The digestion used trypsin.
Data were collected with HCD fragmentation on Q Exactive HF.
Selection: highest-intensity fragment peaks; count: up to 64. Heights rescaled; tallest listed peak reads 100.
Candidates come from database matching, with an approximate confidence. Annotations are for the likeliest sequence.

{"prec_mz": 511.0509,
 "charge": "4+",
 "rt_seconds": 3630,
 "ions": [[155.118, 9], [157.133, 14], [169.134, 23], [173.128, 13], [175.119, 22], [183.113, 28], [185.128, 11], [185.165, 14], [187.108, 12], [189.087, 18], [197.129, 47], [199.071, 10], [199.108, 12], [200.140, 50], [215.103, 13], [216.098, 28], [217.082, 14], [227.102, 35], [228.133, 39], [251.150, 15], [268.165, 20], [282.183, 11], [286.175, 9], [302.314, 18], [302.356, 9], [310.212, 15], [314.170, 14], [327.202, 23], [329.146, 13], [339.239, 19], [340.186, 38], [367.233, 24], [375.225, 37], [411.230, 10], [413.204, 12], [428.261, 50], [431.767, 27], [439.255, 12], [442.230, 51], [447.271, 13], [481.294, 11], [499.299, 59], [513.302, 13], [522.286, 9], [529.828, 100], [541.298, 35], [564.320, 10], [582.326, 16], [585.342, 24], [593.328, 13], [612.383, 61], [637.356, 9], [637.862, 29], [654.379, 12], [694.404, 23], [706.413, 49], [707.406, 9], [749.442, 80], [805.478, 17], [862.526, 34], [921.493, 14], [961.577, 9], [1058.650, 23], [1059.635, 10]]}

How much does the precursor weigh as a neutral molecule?
(m/z − 1.00728) × 4 = 2040.174 Da.

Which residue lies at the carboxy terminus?
Residue: arginine (R).

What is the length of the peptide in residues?
Residues: 19.

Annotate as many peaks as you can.
y1 +R	175.119
y4 +PGV	428.261
y5 +A	499.299
y6 +L	612.383
y7 +H	749.442
y7^2	375.225
y8 +I	862.526
y8^2	431.767
y10 +PV	1058.650
y10^2	529.828
y12^2 +SE	637.862
y13^2 +L	694.404
b2 +NL	228.133
b3 +V	327.202
b4 +D	442.230
b5 +V	541.298
b6 +I	654.379
y4-17	411.230
y11-18^2	585.342
b6-17	637.356
a2	200.140
a5	513.302
LA-28 internal	157.133
PV-28 internal	169.134
LA internal	185.128
VD-28 internal	187.108
SE-28 internal	189.087
PV internal	197.129
SE-18 internal	199.071
EP-28 internal	199.108
VD internal	215.103
SE internal	217.082
EP internal	227.102
IH internal	251.150
LAP internal	282.183
PVI internal	310.212
VDV internal	314.170
SEPV internal	413.204
EPVI internal	439.255
PVIH internal	447.271

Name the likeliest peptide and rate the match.
NLVDVILSEPVIHLAPGVR (confidence 0.99)

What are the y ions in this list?
y1, y4, y5, y6, y7, y8, y10, y12 and y13.